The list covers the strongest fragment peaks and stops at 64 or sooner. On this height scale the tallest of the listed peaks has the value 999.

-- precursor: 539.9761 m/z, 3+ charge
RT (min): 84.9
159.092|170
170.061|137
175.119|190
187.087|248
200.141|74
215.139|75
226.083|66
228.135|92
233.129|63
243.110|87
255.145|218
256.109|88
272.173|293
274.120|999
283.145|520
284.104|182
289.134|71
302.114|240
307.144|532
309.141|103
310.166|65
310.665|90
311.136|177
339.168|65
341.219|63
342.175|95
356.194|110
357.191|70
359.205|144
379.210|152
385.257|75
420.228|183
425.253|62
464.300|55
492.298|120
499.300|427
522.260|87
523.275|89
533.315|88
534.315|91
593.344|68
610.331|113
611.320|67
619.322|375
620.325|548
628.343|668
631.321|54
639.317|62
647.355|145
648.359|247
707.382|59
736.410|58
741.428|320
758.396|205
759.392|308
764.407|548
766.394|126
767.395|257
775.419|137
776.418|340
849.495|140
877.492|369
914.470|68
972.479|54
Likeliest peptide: GLAHITGGGLLENIPR
Confidence: 99%
Modified residues: none | Elemental formula: C71H120N22O21 | Error: +4.1 ppm | Matched intensity: 34% | Cleavages seen: 11 of 15 | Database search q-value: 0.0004 | Species: Bombyx mori | Observed mass: 1616.906 Da | Residues the ladder does not order: G1-H4
Ions assigned: 175.119 y1+, 228.135 int. GGL, 255.145 y2-NH3+, 272.173 y2+, 341.219 int. GGLL, 379.210 b4+, 385.257 y3+, 464.300 a5+, 492.298 b5+, 499.300 y4+, 593.344 b6+, 610.331 y5-H2O+, 611.320 y5-NH3+, 628.343 y5+, 707.382 b8+, 736.410 a9+, 741.428 y6+, 764.407 b9+, 849.495 a10+, 877.492 b10+

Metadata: The sample originates from Bombyx mori. Experimental condition: material: whole animal; time: pupa, day 3 post-pupation; stage: pupa. Protein digestion was performed with trypsin. Fragmentation was carried out by HCD, with Orbitrap Exploris 480 as the instrument.